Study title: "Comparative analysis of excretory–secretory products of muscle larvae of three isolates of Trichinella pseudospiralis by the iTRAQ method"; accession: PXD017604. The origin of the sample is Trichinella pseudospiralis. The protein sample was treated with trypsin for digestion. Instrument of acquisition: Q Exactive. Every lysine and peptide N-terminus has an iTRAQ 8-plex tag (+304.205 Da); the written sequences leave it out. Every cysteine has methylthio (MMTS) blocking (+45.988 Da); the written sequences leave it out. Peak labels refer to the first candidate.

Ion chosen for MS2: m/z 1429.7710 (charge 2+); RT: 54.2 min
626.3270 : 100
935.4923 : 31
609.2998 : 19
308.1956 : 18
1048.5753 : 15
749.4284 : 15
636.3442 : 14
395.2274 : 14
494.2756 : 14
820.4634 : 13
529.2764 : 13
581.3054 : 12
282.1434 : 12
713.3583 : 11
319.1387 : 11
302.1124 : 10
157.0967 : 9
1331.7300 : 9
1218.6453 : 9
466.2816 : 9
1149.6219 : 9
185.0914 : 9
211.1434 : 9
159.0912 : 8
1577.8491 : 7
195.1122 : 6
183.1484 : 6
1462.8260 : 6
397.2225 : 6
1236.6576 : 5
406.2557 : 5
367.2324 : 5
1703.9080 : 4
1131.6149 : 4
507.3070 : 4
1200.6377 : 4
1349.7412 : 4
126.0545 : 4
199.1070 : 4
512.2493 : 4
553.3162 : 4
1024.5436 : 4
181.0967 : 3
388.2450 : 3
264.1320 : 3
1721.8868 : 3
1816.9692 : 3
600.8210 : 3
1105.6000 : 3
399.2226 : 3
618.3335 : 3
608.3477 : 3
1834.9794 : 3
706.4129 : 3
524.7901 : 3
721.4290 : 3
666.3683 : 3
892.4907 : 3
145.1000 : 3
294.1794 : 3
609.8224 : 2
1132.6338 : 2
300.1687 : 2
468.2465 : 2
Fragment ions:
319.1387	y2 +WN
529.2764	y4 +PL
626.3270	y5 +P
713.3583	y6 +S
1024.5436	y9 +PTI
406.2557	b1 +T
507.3070	b2 +T
636.3442	b3 +E
749.4284	b4 +L
820.4634	b5 +A
935.4923	b6 +D
1048.5753	b7 +L
1149.6219	b8 +T
1236.6576	b9 +S
1349.7412	b10 +L
1462.8260	b11 +I
1577.8491	b12 +D
1721.8868	b14 +GS
1834.9794	b15 +L
302.1124	y2-17
512.2493	y4-17
609.2998	y5-17
618.3335	b3-18
1131.6149	b8-18
1218.6453	b9-18
1331.7300	b10-18
1703.9080	b14-18
1816.9692	b15-18
608.3477	a3
157.0967	internal-SP-28
181.0967	internal-PT-18
183.1484	internal-LP-28
185.0914	internal-SP
195.1122	internal-PP
199.1070	internal-PT
211.1434	internal-LP
264.1320	internal-SPP-18
282.1434	internal-SPP
300.1687	internal-LW
308.1956	internal-PPL
395.2274	internal-ISPP
397.2225	internal-PLW
399.2226	internal-LIDG
494.2756	internal-PPLW
159.0912	imm(W)
Best hit: TTELADLTSLIDGSLPTISPPLWN - firm, 99%
Calculated monoisotopic mass: 2857.5268 Da; Precursor mass error: +0.2 ppm; Explained intensity: 87%; Order not fixed by the main ion series: G13-S14, P16-I18, P21-L22, W23-N24